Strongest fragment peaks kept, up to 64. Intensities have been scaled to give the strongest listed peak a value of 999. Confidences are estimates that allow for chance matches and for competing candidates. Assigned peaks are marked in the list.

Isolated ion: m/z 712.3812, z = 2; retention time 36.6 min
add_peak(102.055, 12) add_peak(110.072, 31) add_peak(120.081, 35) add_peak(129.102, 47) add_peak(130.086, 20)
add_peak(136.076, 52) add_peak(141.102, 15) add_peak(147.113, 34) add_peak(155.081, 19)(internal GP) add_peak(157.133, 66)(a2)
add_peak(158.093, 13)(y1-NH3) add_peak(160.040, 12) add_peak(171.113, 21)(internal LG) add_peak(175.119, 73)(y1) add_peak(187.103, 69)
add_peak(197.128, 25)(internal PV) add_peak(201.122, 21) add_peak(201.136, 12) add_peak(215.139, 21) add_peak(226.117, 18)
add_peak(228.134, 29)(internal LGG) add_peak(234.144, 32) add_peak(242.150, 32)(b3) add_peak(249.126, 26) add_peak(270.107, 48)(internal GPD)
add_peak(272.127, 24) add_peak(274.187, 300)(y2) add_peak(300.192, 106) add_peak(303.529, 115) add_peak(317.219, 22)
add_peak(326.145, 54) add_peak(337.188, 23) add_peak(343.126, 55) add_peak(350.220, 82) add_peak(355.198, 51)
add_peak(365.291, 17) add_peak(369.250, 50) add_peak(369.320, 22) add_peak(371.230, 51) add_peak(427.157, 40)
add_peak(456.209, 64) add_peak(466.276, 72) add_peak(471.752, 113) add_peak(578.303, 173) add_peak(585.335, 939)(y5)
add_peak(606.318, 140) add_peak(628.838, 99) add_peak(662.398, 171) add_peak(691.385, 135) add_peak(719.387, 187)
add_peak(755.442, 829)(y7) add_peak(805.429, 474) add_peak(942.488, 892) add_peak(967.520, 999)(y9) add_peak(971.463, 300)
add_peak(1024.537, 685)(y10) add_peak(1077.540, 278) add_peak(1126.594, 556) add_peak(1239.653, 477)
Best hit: ALGGTGPDGLPVDVR, very strong
Mods: none
Theoretical neutral mass: 1422.7467 Da
Mass error: +0.8 ppm
Intensity explained: 43%
Bond coverage: 7 of 14
Source protein: Hflx-type G domain-containing protein (CHLRE_16g665650v5, A0A2K3CTV7)
Position in protein: 179-193
Protein's organism: Chlamydomonas reinhardtii
Observed mass: 1422.748 Da

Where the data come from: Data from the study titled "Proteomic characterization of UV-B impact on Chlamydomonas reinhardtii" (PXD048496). Source organism: Chlamydomonas reinhardtii. Conditions of this sample: material: cells, membrane-enriched pellet; treatment: control (UV-B blocked); time: 16 h; medium: High Salt Medium. The peptides result from digestion with trypsin. Mass spectrometer used: Q Exactive HF.